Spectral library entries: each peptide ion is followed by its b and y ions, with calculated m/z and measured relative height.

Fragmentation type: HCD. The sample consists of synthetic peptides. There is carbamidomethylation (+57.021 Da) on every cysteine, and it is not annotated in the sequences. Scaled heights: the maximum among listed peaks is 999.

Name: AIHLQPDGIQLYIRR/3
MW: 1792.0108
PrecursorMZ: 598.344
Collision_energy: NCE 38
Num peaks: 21
175.119 340 y1
185.128 20 b2
322.187 599 b3
331.220 20 y2
360.729 10 y5^2
424.759 40 y6^2
435.271 90 b4
444.304 30 y3
481.301 20 y7^2
509.811 999 y8^2
563.330 70 b5
567.325 100 y9^2
615.851 599 y10^2
679.881 230 y11^2
720.452 40 y5
736.423 370 y12^2
804.952 80 y13^2
848.510 30 y6
1018.616 40 y8
1133.643 10 y9
1230.695 40 y10

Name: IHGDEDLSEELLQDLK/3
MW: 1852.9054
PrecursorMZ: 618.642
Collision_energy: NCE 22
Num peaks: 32
147.113 160 y1
251.150 20 b2
260.197 110 y2
308.687 40 y5^2
334.138 20 b6^2
365.229 70 y6^2
375.224 220 y3
390.680 110 b7^2
429.750 60 y7^2
434.196 200 b8^2
494.271 90 y8^2
498.717 110 b9^2
503.282 500 y4
537.787 150 y9^2
552.241 20 b5
563.238 639 b10^2
616.366 999 y5
619.780 430 b11^2
667.268 280 b6
676.322 120 b12^2
729.451 490 y6
740.352 40 b13^2
780.352 519 b7
797.865 170 b14^2
854.407 80 b15^2
858.493 460 y7
867.384 270 b8
987.536 190 y8
996.427 210 b9
1074.568 110 y9
1125.469 440 b10
1238.554 130 b11

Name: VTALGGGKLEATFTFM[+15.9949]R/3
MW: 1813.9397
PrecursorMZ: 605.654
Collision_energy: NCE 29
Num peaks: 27
175.119 76 y1
201.123 424 b2
272.160 151 b3
322.154 30 y2
359.173 45 y5^2
385.245 91 b4
409.697 15 y6^2
442.266 15 b5
469.223 121 y3
499.287 30 b6
556.309 15 b7
570.270 272 y4
630.326 30 y10^2
658.837 61 y11^2
687.348 151 y12^2
715.858 999 y13^2
717.339 227 y5
772.401 515 y14^2
807.919 939 y15^2
818.387 151 y6
858.443 242 y16^2
889.424 166 y7
926.531 30 b10
997.568 30 b11
1018.466 151 y8
1098.615 30 b12
1131.550 121 y9

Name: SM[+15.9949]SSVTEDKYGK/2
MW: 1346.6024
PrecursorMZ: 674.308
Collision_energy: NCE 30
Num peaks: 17
147.113 170 y1
204.134 200 y2
235.075 589 b2
322.107 150 b3
367.198 190 y3
409.139 50 b4
495.293 190 y4
557.275 160 y10^2
609.255 40 b6
610.320 200 y5
630.792 60 y11^2
739.362 180 y6
840.410 809 y7
939.478 340 y8
1026.510 410 y9
1113.542 999 y10
1144.483 60 b10

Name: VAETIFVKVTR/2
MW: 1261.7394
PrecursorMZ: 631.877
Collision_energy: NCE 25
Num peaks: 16
171.113 377 b2
175.119 389 y1
300.155 166 b3
375.235 155 y3
401.203 244 b4
482.303 366 y8^2
503.330 289 y4
514.287 211 b5
546.824 688 y9^2
582.343 566 y10^2
602.398 300 y5
661.356 144 b6
749.467 999 y6
862.551 355 y7
963.599 333 y8
1092.641 122 y9

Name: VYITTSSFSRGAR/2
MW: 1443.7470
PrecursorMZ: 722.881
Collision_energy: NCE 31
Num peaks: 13
175.119 769 y1
263.139 999 b2
303.178 190 y3
376.223 110 b3
535.273 190 y10^2
591.815 500 y11^2
673.347 340 y12^2
867.443 140 y8
968.491 120 y9
1069.538 250 y10
1142.584 160 b10
1182.623 110 y11
1270.643 260 b12

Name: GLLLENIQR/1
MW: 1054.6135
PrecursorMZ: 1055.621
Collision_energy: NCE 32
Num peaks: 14
171.113 60 b2
175.119 819 y1
284.197 699 b3
303.178 190 y2
397.281 260 b4
416.262 140 y3
526.324 200 b5
530.305 999 y4
640.366 270 b6
659.347 100 y5
753.451 260 b7
772.431 50 y6
881.509 40 b8
885.515 90 y7

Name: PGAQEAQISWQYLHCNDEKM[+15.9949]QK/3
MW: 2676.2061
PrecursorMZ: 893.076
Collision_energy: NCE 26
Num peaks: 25
155.081 133 b2
226.119 266 b3
354.177 466 b4
483.220 333 b5
554.257 200 b6
603.255 266 y9^2
679.344 200 y5
682.315 200 b7
795.400 400 b8
882.432 200 b9
898.398 200 y13^2
908.414 200 y7
941.914 932 y14^2
998.456 466 y15^2
999.942 266 b17^2
1062.485 333 y16^2
1064.463 200 b18^2
1068.445 200 y8
1098.004 999 y17^2
1128.511 200 b19^2
1162.525 733 y18^2
1205.504 200 y9
1262.073 266 y20^2
1290.584 266 y21^2
1318.588 200 y10

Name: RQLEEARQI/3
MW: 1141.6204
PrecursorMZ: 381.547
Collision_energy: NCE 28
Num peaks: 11
132.102 110 y1
285.167 959 b2
398.251 999 b3
416.262 130 y3
442.241 120 b7^2
487.299 460 y4
506.270 110 b8^2
527.294 370 b4
616.341 899 y5
727.373 170 b6
745.384 190 y6

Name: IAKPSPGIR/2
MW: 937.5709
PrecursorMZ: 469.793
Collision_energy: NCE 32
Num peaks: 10
175.119 30 y1
185.128 30 b2
313.685 40 y6^2
377.732 150 y7^2
413.251 20 y8^2
442.277 50 y4
529.309 50 y5
626.362 999 y6
754.457 70 y7
825.494 40 y8

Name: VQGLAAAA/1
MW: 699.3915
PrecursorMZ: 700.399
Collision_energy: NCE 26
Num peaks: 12
161.092 60 y2
228.134 480 b2
232.129 80 y3
285.156 879 b3
303.166 120 y4
398.240 559 b4
416.250 70 y5
469.277 669 b5
473.272 250 y6
540.314 999 b6
601.330 70 y7
611.351 799 b7

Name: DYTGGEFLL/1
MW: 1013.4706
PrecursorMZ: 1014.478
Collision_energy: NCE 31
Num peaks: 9
245.186 260 y2
279.098 539 b2
380.145 410 b3
392.254 70 y3
437.167 100 b4
494.188 390 b5
623.231 999 b6
770.299 609 b7
883.383 160 b8